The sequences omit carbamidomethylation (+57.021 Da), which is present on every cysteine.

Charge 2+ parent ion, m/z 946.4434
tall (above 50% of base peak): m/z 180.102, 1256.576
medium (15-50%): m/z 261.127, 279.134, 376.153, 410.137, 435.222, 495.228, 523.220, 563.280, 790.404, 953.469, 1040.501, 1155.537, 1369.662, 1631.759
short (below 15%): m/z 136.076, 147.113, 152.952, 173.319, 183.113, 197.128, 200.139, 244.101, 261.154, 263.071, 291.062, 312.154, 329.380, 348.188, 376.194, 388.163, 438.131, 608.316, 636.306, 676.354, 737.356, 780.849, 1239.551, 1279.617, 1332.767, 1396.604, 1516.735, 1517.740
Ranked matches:
  LM[Oxidation]DFLTDSYNLQSSNK - 0.99
Modified residues: oxidation on M2 | Intensity explained: 75% | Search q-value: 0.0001 | Source protein: Nucleolar complex protein 4 (NOC4, Q06512) | Position in protein: 295-310 | Measured neutral mass: 1890.872 Da | Residues the ladder does not order: L1-M2
Ions assigned: 147.113 = y_1 +K; 261.154 = y_2 +N; 348.188 = y_3 +S; 435.222 = y_4 +S; 563.280 = y_5 +Q; 676.354 = y_6 +L; 790.404 = y_7 +N; 953.469 = y_8 +Y; 1040.501 = y_9 +S; 1155.537 = y_10 +D; 1256.576 = y_11 +T; 1369.662 = y_12 +L; 1516.735 = y_13 +F; 1631.759 = y_14 +D; 261.127 = b_2 +LM[Oxidation]; 376.153 = b_3 +D; 523.220 = b_4 +F; 636.306 = b_5 +L; 737.356 = b_6 +T; 1239.551 = y_11-17; 197.128 = b_2-64; 312.154 = b_3-64; 495.228 = a_4; 608.316 = a_5; 263.071 = int(M[Oxidation]D); 410.137 = int(M[Oxidation]DF); 136.076 = imm(Y); 1517.740 = y_13 iso1

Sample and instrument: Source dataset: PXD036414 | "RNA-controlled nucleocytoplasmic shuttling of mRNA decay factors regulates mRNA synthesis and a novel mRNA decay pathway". Sample from Saccharomyces cerevisiae. Conditions of this sample: treatment: anti-FLAG pull-down (bait Xrn1-FLAG); extract: SDS-PAGE in-gel tryptic digest. Cleavage enzyme: trypsin. Peptides were fragmented with HCD and the spectra were recorded on Q Exactive.